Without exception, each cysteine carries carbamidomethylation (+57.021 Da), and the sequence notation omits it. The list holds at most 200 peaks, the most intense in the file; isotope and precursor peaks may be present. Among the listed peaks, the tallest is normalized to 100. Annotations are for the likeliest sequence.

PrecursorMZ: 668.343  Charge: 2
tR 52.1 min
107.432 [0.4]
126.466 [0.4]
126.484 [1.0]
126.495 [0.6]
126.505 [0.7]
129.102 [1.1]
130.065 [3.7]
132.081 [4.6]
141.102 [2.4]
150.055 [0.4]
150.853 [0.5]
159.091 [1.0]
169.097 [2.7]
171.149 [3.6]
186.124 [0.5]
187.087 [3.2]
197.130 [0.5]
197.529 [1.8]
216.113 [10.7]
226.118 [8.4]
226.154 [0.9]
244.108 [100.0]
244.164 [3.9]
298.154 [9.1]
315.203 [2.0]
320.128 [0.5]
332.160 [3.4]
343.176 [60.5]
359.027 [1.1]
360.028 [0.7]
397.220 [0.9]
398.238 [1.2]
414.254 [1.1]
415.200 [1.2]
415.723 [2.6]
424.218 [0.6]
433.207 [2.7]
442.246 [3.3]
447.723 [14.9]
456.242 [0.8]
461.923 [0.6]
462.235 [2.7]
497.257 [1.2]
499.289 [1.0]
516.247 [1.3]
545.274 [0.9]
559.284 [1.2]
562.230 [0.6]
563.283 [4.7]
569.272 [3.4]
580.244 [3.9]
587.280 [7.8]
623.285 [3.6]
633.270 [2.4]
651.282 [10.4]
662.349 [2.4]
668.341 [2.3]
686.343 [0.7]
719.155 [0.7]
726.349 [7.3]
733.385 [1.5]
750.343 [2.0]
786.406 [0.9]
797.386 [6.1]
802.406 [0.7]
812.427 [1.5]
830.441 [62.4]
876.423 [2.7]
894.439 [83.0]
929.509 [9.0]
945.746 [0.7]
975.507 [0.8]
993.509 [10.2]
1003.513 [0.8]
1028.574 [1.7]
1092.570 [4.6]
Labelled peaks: 244.164 [y2 +PK], 315.203 [y3 +A], 462.235 [y4 +M[Oxidation]], 563.283 [y5 +T], 726.349 [y6 +Y], 797.386 [y7 +A], 894.439 [y8 +P], 447.723 [y8++], 993.509 [y9 +V], 497.257 [y9++], 1092.570 [y10 +V], 244.108 [b2 +GW], 343.176 [b3 +V], 442.246 [b4 +V], 129.102 [y1-H2O], 226.154 [y2-H2O], 398.238 [y4-CH4SO], 499.289 [y5-CH4SO], 545.274 [y5-H2O], 662.349 [y6-CH4SO], 733.385 [y7-CH4SO], 830.441 [y8-CH4SO], 876.423 [y8-H2O], 415.723 [y8-CH4SO++], 929.509 [y9-CH4SO], 1028.574 [y10-CH4SO], 216.113 [a2], 668.341 [prec++], 141.102 [internal PA-CO], 169.097 [internal PA], 197.130 [internal VP], 320.128 [internal TM[Oxidation]A], 332.160 [internal PAY], 433.207 [internal PAYT], 580.244 [internal PAYTM[Oxidation]], 651.282 [internal PAYTM[Oxidation]A], 159.091 [Imm-W]
Likeliest peptide: GWVVPAYTM[Oxidation]APK
Certainty: confident, 99%
Alternatives: nothing close
Modifications: oxidation on M9 | Molecular formula: C63H94N14O16S | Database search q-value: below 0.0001 | Protein: Glutamate decarboxylase (SMACR_12755, A0A8S8ZNC3) | Measured neutral mass: 1334.671 Da | Stretches of unproven order: G1-W2, P11-K12

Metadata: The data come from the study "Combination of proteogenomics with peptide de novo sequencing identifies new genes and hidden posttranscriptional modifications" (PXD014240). Sample: Sordaria macrospora. Experimental condition: strain: R19027 (wild type); genotype: wild type; genome: PRJNA391581; material: mycelium; time: 7 days; medium: BMM liquid medium; method: trypsin digestion, pH 8. Protease used: trypsin.